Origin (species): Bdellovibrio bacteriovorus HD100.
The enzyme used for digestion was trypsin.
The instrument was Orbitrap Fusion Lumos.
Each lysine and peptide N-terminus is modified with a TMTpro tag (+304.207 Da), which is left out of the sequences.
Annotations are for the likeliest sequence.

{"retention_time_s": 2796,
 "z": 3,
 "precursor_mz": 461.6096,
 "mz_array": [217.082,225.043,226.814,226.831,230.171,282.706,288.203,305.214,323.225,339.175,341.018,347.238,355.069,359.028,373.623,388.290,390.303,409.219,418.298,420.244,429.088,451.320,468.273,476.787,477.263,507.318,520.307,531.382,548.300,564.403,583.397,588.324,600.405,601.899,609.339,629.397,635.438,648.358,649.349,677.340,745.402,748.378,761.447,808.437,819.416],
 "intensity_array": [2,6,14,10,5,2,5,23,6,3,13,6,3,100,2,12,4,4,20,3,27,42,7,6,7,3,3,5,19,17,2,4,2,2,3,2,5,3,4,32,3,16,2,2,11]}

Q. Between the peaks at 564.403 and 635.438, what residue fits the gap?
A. Taking the difference yields 71.035, in agreement with alanine (A), residue mass 71.037.

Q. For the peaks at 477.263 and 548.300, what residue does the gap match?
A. The residue mass of alanine (A) is 71.037, which matches the gap of 71.037.

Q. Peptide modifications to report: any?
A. None to report.

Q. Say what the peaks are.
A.
* 451.320 = y1 +K
* 564.403 = y2 +I
* 282.706 = y2++
* 635.438 = y3 +A
* 420.244 = b1 +D
* 477.263 = b2 +G
* 548.300 = b3 +A
* 677.340 = b4 +E
* 748.378 = b5 +A
* 819.416 = b6 +A
* 520.307 = a3
* 649.349 = a4
* 305.214 = cleaved tag

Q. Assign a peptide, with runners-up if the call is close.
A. DGAEAAIK, probability 0.99

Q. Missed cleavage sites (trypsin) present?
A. Zero.